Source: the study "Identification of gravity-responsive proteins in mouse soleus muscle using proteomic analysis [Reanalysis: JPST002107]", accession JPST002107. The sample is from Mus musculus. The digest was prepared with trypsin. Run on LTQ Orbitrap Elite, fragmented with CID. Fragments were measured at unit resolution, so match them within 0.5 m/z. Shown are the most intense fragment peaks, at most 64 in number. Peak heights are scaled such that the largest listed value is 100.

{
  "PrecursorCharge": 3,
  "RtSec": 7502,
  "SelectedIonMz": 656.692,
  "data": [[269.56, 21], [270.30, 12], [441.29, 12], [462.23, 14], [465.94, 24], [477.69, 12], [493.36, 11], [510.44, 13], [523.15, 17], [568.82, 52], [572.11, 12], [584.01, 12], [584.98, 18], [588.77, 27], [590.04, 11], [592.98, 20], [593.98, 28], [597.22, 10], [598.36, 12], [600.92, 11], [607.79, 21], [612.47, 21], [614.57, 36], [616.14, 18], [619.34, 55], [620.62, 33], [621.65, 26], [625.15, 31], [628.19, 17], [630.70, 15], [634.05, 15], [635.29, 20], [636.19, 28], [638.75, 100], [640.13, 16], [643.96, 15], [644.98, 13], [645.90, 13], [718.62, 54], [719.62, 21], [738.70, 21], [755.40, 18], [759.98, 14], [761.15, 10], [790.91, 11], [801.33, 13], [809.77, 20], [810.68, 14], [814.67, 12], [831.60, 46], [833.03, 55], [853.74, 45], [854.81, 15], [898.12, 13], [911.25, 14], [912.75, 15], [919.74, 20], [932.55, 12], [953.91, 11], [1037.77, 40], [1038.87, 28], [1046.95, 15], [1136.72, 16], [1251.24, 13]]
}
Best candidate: [Carbamyl]-ARPLEEALDVIVSTFHK [tentative, 55%]; else another sequence or form [tentative, 45%]
Peak assignments: {"y5": 619.34, "y6": 718.62, "y7": 831.60, "y8^2+": 465.94, "y14^2+": 801.33, "y7-17": 814.67, "y6 iso1": 719.62}